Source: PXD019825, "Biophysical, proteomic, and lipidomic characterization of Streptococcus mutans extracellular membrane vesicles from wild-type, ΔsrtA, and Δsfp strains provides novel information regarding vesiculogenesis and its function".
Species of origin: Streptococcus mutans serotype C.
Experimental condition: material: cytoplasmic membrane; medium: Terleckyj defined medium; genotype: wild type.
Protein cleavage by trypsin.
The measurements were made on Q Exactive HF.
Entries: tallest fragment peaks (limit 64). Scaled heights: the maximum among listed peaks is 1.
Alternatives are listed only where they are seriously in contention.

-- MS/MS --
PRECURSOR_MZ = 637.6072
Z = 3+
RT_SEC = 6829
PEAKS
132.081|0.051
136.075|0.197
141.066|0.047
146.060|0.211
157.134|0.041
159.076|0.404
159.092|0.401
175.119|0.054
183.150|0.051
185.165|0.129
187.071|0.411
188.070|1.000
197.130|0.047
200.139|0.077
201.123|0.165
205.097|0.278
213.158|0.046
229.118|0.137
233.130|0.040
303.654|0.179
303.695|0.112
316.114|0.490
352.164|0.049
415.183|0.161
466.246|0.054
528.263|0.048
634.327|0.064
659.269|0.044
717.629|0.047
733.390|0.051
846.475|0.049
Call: DAEVIDEEDDNKWFW
Estimated confidence: very likely
Other candidates: -
Theoretical neutral mass: 1909.8006 Da
Error: -0.5 ppm
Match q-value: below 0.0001
From protein: PspC domain-containing protein (IGS65_004295, A0AAX1K4N6)
Position in protein: 85-99
Organism: Streptococcus mutans
Precursor neutral mass: 1909.800 Da
Order not shown by the fragments: D1-A2, D6-W13
Fragment matches: 316.11 = b3, 187.07 = b2, 159.08 = a2, 159.09 = immonium W, 205.10 = y1, 201.12 = internal EV-CO, 415.18 = b4, 229.12 = internal EV, 185.17 = internal VI-CO, 352.16 = y2, 528.26 = b5, 213.16 = internal VI